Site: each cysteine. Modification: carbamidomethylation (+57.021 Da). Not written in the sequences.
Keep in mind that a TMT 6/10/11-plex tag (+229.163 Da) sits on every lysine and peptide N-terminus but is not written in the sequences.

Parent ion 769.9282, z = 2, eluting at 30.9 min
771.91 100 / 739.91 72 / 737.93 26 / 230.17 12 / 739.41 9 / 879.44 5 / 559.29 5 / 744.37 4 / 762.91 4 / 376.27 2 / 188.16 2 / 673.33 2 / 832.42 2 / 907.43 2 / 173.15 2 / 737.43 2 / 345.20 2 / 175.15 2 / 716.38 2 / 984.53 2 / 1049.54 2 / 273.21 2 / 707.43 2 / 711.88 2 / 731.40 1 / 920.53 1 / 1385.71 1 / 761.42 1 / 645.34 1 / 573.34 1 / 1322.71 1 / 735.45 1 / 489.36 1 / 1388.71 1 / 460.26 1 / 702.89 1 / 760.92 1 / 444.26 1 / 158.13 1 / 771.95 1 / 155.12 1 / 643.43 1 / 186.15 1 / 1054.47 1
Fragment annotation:
ion	m/z
whole tag	230.17
y1	376.27
b2	460.26
b3	573.34
y4-CH4SO	643.43
y4	707.43
precursor-CH4SO(2+)	737.93
precursor-H2O(2+)	760.92
precursor-H2O(2+) iso1	761.42
b6	832.42
Best hit: TELSGDLM(ox)AK
Est. probability: 0.90
PTMs: oxidation on M8
Molecular formula: C60[13C]8H117N13[15N]2O22S
Calculated monoisotopic mass: 1537.8427 Da
Bond coverage: 4 of 9
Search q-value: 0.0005
Observed mass: 1537.842 Da
Order not fixed by the main ion series: T1-E2, S4-D6, L7-A9

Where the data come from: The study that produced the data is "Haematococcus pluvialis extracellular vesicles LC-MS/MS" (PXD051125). Experimental condition: organism: Haematococcus pluvialis; material: extracellular vesicles from culture medium; treatment: high light (350 µmol/m2/s) and sodium acetate (45 mM) stress; extract: exosome protein extraction kit, tryptic peptides; method: TMT labelling, HPLC fractionation, LC-MS/MS. Cleavage enzyme: trypsin.